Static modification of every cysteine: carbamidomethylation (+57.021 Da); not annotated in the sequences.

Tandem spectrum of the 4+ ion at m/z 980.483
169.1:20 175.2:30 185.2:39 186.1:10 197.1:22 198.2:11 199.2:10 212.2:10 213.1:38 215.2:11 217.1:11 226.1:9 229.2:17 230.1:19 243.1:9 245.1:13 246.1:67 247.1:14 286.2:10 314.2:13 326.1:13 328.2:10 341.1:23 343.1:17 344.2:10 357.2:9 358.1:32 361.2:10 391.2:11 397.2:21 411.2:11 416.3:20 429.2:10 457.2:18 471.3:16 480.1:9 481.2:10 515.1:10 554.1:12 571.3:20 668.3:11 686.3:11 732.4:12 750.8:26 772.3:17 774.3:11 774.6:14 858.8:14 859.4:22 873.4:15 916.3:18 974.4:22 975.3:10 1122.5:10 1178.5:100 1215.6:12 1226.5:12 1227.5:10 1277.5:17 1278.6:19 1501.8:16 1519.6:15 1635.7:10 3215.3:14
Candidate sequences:
- FKDEIVPVMTQSN(deam)GQTLVVDTDEQPRTDASAEGLAR (speculative, 25%)
- FKDEIVPVMTQSNGQ(deam)TLVVDTDEQPRTDASAEGLAR (speculative, 10%)
Neutral mass: 3917.903 Da
Peak identities, assuming the first:
169.1 20 ?
175.2 30 y1
185.2 39 ?
186.1 10 ?
197.1 22 ?
198.2 11 ?
199.2 10 ?
212.2 10 ?
213.1 38 ?
215.2 11 ?
217.1 11 ?
226.1 9 ?
229.2 17 y2-NH3
230.1 19 ?
243.1 9 ?
245.1 13 ?
246.1 67 y2
247.1 14 ?
286.2 10 ?
314.2 13 ?
326.1 13 ?
328.2 10 ?
341.1 23 y3-H2O
343.1 17 ?
344.2 10 ?
357.2 9 ?
358.1 32 ?
361.2 10 ?
391.2 11 b3
397.2 21 ?
411.2 11 ?
416.3 20 y4
429.2 10 ?
457.2 18 ?
471.3 16 ?
480.1 9 ?
481.2 10 ?
515.1 10 ?
554.1 12 ?
571.3 20 ?
668.3 11 ?
686.3 11 y7-NH3 or y13++
732.4 12 b6
750.8 26 y14++
772.3 17 ?
774.3 11 y8
774.6 14 ?
858.8 14 y16++
859.4 22 ?
873.4 15 ?
916.3 18 y17++
974.4 22 ?
975.3 10 ?
1122.5 10 y21++
1178.5 100 ?
1215.6 12 ?
1226.5 12 y12-NH3
1227.5 10 y12-NH3 iso1
1277.5 17 ?
1278.6 19 ?
1501.8 16 ?
1519.6 15 ?
1635.7 10 ?
3215.3 14 ?

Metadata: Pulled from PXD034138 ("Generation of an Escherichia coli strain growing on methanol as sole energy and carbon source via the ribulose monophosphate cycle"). Sample organism: Escherichia coli. The protease here was trypsin. Tandem mass spectra were obtained on Orbitrap Fusion Lumos. Fragments were measured at unit resolution, so match them within 0.5 m/z.